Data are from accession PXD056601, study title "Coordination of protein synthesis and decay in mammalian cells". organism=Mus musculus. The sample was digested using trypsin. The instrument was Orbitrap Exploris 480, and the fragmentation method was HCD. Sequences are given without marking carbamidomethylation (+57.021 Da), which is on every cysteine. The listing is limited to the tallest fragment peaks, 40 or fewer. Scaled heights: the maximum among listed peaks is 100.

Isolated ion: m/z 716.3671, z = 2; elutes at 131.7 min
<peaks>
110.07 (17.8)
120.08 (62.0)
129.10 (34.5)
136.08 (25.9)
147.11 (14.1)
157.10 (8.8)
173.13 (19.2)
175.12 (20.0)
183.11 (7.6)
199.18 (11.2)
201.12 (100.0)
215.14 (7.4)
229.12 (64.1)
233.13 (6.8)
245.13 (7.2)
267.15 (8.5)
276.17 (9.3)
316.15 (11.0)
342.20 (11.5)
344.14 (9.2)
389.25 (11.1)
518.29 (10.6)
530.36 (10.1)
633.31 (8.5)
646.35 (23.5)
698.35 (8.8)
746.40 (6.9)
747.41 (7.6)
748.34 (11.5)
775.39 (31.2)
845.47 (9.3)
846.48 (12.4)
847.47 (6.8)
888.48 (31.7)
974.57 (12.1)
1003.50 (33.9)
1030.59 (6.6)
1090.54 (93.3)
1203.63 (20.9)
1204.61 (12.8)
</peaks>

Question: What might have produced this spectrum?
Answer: DLLSDLEQEITR
Certainty: 99%

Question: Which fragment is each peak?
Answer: y(1) at 175.12, a(2) at 201.12, int. IT at 215.14, b(2) at 229.12, y(2) at 276.17, int. LSD at 316.15, b(3) at 342.20, y(3) at 389.25, y(4) at 518.29, y(5) at 646.35, y(6) at 775.39, y(7) at 888.48, y(8) at 1003.50, y(9) at 1090.54, y(10) at 1203.63